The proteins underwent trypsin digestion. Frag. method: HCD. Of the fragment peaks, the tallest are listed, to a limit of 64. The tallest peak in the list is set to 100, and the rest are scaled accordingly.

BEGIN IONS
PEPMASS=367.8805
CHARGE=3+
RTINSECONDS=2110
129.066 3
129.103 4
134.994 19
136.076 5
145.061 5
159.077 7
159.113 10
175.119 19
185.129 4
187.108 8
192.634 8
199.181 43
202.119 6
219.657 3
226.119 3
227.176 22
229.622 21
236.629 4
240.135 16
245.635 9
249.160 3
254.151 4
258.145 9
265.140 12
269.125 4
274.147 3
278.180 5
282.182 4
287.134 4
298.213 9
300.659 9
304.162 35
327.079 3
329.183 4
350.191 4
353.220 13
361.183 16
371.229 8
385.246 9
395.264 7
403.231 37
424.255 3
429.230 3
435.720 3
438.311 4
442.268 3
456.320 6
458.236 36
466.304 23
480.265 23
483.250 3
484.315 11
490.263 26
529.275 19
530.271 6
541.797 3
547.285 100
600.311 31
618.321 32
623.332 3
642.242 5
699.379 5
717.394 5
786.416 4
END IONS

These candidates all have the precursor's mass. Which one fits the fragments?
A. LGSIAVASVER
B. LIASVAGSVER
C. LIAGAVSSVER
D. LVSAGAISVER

LIASVAGSVER, candidate B.

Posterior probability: 99%
What each peak is:
547.285  y5
199.181  a2
403.231  y3
304.162  y2
618.321  y6
600.311  y6-H2O
490.263  y4
466.304  b5-H2O
227.176  b2
175.119  y1
529.275  y5-H2O
240.135  ASV-H2O internal
265.140  y5-H2O²⁺
484.315  b5
159.113  SV-CO internal
385.246  b4
298.213  b3
245.635  y4²⁺
258.145  ASV internal
300.659  y6-H2O²⁺
371.229  IASV internal
187.108  SV internal
159.077  AS internal
456.320  a5
202.119  y3²⁺
717.394  y7
145.061  GS internal
699.379  y7-H2O
236.629  y4-H2O²⁺
350.191  y7-H2O²⁺
786.416  y8-H2O
329.183  ASVA internal
287.134  y2-NH3
185.129  IA internal
274.147  y5²⁺
129.066  AG internal
429.230  y9-H2O²⁺